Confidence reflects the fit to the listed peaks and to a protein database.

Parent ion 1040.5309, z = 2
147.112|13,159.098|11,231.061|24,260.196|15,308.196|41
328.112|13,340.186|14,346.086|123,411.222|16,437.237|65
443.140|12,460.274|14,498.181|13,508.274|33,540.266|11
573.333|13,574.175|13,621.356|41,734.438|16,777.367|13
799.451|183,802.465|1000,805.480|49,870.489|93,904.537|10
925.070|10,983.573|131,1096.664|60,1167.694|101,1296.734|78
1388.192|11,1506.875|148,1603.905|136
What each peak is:
y1 +K 147.112
y2 +L 260.196
y4 +AE 460.274
y7 +PLE 799.451
y8 +A 870.489
y9 +L 983.573
y10 +I 1096.664
y11 +A 1167.694
y12 +E 1296.734
y14 +PI 1506.875
y15++ +P 802.465
b2 +DD 231.061
b3 +D 346.086
b5 +MP 574.175
int. PPI 308.196
int. PIE 340.186
int. PIEA 411.222
int. PPIE 437.237
int. PPIEA 508.274
int. PLEAE 540.266
int. PPIEAI 621.356
Plausible peptides:
1. DDDMPPIEAILAPLEAELK (0.99)
Modifications: none; Molecular formula: C92H150N20O32S; Theoretical neutral mass: 2079.0446 Da; Mass error: +1.3 ppm; Share of listed intensity explained: 88%; Backbone bonds with an ion: 13 of 18; Order not shown by the fragments: P6-I7, P13-E15, A16-E17

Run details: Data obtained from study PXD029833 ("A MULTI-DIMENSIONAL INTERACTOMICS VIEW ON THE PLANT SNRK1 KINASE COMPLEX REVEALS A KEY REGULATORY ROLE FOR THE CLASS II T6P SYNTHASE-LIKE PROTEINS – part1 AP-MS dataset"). Sample source (organism): Arabidopsis thaliana. Proteolytic enzyme: trypsin.